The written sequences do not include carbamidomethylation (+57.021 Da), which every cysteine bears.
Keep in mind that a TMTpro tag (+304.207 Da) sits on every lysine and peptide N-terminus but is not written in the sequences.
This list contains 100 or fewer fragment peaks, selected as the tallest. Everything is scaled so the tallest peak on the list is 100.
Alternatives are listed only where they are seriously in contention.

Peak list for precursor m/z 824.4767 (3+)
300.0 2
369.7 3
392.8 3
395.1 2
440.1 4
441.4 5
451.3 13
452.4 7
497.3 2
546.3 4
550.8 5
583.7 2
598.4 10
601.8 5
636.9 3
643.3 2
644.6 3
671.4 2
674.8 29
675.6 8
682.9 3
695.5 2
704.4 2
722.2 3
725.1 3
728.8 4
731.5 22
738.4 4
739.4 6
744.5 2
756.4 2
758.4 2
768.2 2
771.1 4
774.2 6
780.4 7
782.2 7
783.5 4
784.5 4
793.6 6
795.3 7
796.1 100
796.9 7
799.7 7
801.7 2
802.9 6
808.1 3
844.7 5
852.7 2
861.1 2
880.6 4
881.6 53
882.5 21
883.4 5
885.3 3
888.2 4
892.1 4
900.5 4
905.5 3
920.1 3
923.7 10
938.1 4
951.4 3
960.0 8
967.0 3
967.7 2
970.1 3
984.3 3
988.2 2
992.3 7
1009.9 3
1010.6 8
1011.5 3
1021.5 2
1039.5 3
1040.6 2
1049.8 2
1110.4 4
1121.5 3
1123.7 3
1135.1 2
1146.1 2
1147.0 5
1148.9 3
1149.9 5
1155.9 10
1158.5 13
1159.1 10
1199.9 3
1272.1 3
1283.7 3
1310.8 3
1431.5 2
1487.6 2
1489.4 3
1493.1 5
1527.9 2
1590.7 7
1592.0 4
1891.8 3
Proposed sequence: KYAETFLEPWFK
ID confidence: 99%
Modified residues: only the fixed ones | Chemical formula: C102[13C]21H182N18[15N]6O28 | Calculated monoisotopic mass: 2470.4082 Da | Intensity explained: 43% | Cleavages seen: 7 of 11 | Protein's organism: Homo sapiens | Residues whose order the peaks leave open: K1-Y2, A3-F6
Peaks accounted for: y(1) = 451.3; y(2) = 598.4; b(6)++ = 674.8; b(7)++ = 731.5; y(3) = 784.5; b(8)++ = 796.1; y(4) = 881.6; y(4) iso1 = 882.5; b(2) = 900.5; y(5) = 1010.6; y(5) iso1 = 1011.5; y(6) = 1123.7

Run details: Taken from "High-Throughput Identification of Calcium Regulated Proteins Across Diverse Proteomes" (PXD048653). The sample comes from Homo sapiens. Proteome integral solubility alteration (PISA) thermal stability assays were used to find proteins whose thermostability changes with calcium, across human cell lysate, yeast lysate and mouse mitochondria. In these runs, HEK293T lysates treated with EGTA, calcium, magnesium or calcium plus magnesium were heated over a 42-62 °C gradient, and the soluble fractions were TMTpro-multiplexed and fractionated. Experimental condition: strain: HEK293T; material: cell lysate, soluble fraction after heating; treatment: thermal gradient 42-62 °C (PISA); fraction: 3. The protein sample was treated with trypsin for digestion. Recorded with CID fragmentation (instrument: Orbitrap Eclipse). Expect fragment mass errors of up to 0.5 m/z.